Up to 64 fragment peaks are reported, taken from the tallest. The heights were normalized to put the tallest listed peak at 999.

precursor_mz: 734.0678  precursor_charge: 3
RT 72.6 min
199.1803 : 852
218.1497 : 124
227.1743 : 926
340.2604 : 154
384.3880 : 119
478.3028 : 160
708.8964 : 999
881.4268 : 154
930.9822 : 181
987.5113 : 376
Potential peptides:
1. ILIVDDDPGIRDVVSDFLAK	90%
Chemical formula: C99H162N24O32 | Precursor mass error: +1.3 ppm | Share of listed intensity explained: 97% | Protein match: Regulatory protein VirG (CCNA_01240, A0A0H3C6V8) | Protein positions: 22-41 | Taxon: Caulobacter vibrioides | Neutral mass: 2199.182 Da | Order not fixed by the main ion series: P8-D16, F17-L18, A19-K20
Peak annotations:
* 218.1497 = y2+
* 478.3028 = y4+
* 708.8964 = y13++
* 881.4268 = y16++
* 930.9822 = y17++
* 987.5113 = y18++
* 227.1743 = b2+
* 340.2604 = b3+
* 199.1803 = a2+

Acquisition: The specimen is from Caulobacter vibrioides. Experimental condition: strain: NA1000 derivative; material: cells; extract: anti-FLAG co-immunoprecipitation after formaldehyde crosslinking. The digesting enzyme was trypsin. These are HCD spectra acquired on Q Exactive Plus.